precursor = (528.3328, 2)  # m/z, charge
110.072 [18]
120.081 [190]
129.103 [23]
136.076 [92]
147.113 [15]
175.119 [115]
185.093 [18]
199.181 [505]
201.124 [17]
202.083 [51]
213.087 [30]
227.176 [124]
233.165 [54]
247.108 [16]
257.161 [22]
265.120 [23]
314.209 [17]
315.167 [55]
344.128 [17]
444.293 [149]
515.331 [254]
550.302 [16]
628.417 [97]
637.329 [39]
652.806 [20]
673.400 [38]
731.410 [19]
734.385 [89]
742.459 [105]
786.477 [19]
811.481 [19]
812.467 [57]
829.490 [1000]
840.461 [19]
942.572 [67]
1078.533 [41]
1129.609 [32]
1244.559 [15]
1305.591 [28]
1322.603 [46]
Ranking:
#1 LISNLAGLVR, 0.99
Mass error: +1.1 ppm; Explained intensity: 74%; Cleavages seen: 7 of 9; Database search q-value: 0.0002; Protein match: ATP-dependent DEAD/H RNA helicase, putative (Tb03.48O8.220, Q582X2); Species: Trypanosoma brucei; Neutral mass: 1054.651 Da; Order not shown by the fragments: G7-V9
Identified fragments:
175.119 → y1
199.181 → a2
201.124 → internal IS
202.083 → internal SN
227.176 → b2
257.161 → y2-NH3
314.209 → b3
315.167 → internal ISN
444.293 → y4
515.331 → y5
628.417 → y6
742.459 → y7
811.481 → y8-H2O
812.467 → y8-NH3
829.490 → y8
942.572 → y9

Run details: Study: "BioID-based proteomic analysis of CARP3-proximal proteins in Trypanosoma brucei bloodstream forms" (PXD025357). The analysed material came from Trypanosoma brucei. BioID streptavidin enrichment; short SDS-PAGE single band, reduction, alkylation, in-gel trypsin digest; nanoLC C18 108 min gradient on Q Exactive, positive mode, top-12 data-dependent HCD. Sample details: material: cells; time: bloodstream form. Protease: trypsin. Instrument | Q Exactive. Fragments with a clear isotope pattern were recalculated as singly charged ions.